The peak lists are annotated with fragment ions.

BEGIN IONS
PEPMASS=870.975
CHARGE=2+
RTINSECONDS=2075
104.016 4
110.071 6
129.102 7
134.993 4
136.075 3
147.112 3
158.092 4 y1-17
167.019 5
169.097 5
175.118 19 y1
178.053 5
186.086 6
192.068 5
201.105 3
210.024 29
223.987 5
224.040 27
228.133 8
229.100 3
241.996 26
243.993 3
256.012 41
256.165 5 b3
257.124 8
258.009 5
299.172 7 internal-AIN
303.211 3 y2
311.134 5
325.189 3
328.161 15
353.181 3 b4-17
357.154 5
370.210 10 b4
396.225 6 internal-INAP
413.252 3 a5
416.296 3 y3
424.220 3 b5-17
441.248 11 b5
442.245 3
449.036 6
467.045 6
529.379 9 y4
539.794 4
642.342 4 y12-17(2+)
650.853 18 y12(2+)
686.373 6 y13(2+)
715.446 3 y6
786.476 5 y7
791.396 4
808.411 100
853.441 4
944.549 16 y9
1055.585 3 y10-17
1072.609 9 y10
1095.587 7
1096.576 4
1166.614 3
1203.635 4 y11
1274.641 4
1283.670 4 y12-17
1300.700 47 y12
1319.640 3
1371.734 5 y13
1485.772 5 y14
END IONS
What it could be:
1) AAINAPMQGTAADIIKR (prob. 99%)
Theoretical neutral mass: 1739.9352 Da; Share of listed intensity explained: 36%; Precursor neutral mass: 1739.935 Da

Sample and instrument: Digestion of the proteins employed trypsin. The mass spectrometer used for acquisition was Q Exactive HF.